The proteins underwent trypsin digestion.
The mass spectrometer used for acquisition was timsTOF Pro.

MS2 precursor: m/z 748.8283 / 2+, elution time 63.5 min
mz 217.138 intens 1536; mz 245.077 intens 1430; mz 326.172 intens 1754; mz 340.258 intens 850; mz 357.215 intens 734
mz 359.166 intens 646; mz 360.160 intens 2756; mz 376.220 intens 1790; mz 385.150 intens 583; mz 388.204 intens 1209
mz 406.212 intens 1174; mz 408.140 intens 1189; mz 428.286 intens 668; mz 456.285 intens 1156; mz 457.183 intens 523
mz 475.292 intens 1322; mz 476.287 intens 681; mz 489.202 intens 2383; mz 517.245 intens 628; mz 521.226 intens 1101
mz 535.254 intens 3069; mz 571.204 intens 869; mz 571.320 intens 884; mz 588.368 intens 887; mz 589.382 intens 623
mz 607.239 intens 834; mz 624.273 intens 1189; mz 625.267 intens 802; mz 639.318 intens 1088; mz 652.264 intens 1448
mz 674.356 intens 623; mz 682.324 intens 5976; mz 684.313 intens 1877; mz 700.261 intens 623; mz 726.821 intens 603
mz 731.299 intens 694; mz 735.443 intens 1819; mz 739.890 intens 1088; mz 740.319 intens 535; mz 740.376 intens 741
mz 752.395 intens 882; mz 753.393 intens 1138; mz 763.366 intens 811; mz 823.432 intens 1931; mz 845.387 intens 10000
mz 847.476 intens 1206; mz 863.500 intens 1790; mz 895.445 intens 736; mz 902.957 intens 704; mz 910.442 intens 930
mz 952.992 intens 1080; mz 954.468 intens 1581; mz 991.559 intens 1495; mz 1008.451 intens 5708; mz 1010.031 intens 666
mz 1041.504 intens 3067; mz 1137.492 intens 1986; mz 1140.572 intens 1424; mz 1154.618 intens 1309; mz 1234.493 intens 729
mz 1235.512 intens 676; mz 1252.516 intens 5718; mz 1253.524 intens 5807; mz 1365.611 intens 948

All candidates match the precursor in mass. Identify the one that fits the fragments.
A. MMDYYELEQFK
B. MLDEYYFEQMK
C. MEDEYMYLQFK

Option B, MLDEYYFEQMK. b and y ions matched in the spectrum: 1 for A, 11 for B and 1 for C.

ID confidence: very high, 99%
Peaks accounted for: y3 = 406.212, y4 = 535.254, y5 = 682.324, y6 = 845.387, y7 = 1008.451, y8 = 1137.492, y9 = 1252.516, y10 = 1365.611, b3 = 360.160, b4 = 489.202, b5 = 652.264, y3-H2O = 388.204, y4-H2O = 517.245, a2 = 217.138, a5 = 624.273, precursor-NH3++ = 740.319, internal DE = 245.077, internal DEY = 408.140, internal LDEY = 521.226, internal DEYY = 571.204, y9 iso1 = 1253.524